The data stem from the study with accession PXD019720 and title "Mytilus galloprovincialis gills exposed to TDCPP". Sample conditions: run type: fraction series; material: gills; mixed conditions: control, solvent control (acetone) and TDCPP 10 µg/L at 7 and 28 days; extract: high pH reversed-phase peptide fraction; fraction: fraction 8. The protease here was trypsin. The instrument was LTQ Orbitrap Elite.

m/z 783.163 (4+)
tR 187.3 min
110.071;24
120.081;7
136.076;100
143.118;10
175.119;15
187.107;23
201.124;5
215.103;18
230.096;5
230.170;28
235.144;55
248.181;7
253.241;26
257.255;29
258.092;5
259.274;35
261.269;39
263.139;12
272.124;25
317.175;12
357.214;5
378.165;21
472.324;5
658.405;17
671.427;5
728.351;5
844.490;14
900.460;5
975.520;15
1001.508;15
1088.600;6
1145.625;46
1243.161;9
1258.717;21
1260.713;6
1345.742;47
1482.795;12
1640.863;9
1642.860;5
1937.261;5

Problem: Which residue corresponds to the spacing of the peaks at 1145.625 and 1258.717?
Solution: Observed difference: 113.092. Matching residue: leucine or isoleucine (L/I). Residue mass: 113.084.

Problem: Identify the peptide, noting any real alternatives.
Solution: YVDVGIPC(+57.02)NNK(+229.16)GTHSIGLMWWLLAR
Estimated confidence: high, 99%
Other possibilities: -

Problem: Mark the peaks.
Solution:
136.08	Imm-Y
235.14	a2
1345.74	y11
1145.63	y9
230.17	cleaved tag
272.12	internal DVG
110.07	Imm-H
187.11	internal VD-CO
378.17	b3
1258.72	y10
215.10	internal VD
658.41	y5
975.52	y7
175.12	y1
844.49	y6
1482.80	y12
263.14	b2
1640.86	y14
1088.60	y8
472.32	y4
258.09	internal PC(+57.02)
900.46	internal PC(+57.02)NNK(+229.16)G
230.10	internal PC(+57.02)-CO
201.12	internal SI

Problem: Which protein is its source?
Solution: Small ribosomal subunit protein uS2 (MGAL_10B014739, A0A8B6EKC0), residues 156 to 180.

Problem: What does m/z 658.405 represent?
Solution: The peak at m/z 658.405 is assigned to y5, which represents the last 5 residues (WLLAR), charge 1+.